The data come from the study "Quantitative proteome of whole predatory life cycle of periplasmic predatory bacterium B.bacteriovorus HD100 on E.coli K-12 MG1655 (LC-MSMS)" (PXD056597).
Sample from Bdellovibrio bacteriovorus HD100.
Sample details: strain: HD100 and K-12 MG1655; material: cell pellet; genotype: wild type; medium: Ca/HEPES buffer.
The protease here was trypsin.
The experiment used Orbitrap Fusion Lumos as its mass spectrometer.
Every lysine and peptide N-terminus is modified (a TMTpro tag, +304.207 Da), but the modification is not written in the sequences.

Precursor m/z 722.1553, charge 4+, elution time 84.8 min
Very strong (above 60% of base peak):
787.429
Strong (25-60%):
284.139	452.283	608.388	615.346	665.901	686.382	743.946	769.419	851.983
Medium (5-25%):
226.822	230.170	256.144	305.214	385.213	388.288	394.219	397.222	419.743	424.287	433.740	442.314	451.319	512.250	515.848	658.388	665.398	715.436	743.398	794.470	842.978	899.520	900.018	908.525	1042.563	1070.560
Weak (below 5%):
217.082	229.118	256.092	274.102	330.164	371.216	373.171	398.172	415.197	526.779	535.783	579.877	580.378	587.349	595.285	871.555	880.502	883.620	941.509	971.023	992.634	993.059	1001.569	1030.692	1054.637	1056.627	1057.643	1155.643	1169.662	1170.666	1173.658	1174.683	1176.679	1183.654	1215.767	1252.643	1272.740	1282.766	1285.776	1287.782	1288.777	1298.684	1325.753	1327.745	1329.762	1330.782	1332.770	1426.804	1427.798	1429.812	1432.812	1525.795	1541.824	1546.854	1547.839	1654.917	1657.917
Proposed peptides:
1) FYATPWLDTGVDGQFKK (confidence 0.99)
Mods: only the fixed ones; Monoisotopic mass: 2884.5945 Da; Share of listed intensity explained: 77%; Bond coverage: 16 of 16; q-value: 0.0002; Protein: PhoD-like phosphatase metallophosphatase domain-containing protein (Bd2384, Q6MKK4); Location: 197-213; Order taken from the database: none
Peaks accounted for:
| m/z | ion |
|---|---|
| 451.319 | y1 +K |
| 883.620 | y2 +K |
| 442.314 | y2++ |
| 1030.692 | y3 +F |
| 515.848 | y3++ |
| 579.877 | y4++ +Q |
| 1215.767 | y5 +G |
| 608.388 | y5++ |
| 665.901 | y6++ +D |
| 715.436 | y7++ +V |
| 743.946 | y8++ +G |
| 794.470 | y9++ +T |
| 851.983 | y10++ +D |
| 908.525 | y11++ +L |
| 1001.569 | y12++ +W |
| 452.283 | b1 +F |
| 615.346 | b2 +Y |
| 686.382 | b3 +A |
| 787.429 | b4 +T |
| 1070.560 | b6 +PW |
| 1183.654 | b7 +L |
| 842.978 | y10-H2O++ |
| 899.520 | y11-H2O++ |
| 900.018 | y11-NH3++ |
| 993.059 | y12-NH3++ |
| 769.419 | b4-H2O |
| 424.287 | a1 |
| 587.349 | a2 |
| 658.388 | a3 |
| 1042.563 | a6 |
| 1155.643 | a7 |
| 217.082 | internal DT |
| 229.118 | internal LD |
| 256.092 | internal DTG-H2O |
| 256.144 | internal PW-CO |
| 274.102 | internal DTG |
| 284.139 | internal PW |
| 330.164 | internal LDT |
| 373.171 | internal DTGV |
| 397.222 | internal PWL |
| 415.197 | internal WLD |
| 512.250 | internal PWLD |
| 580.378 | internal FK |
| 305.214 | intact tag |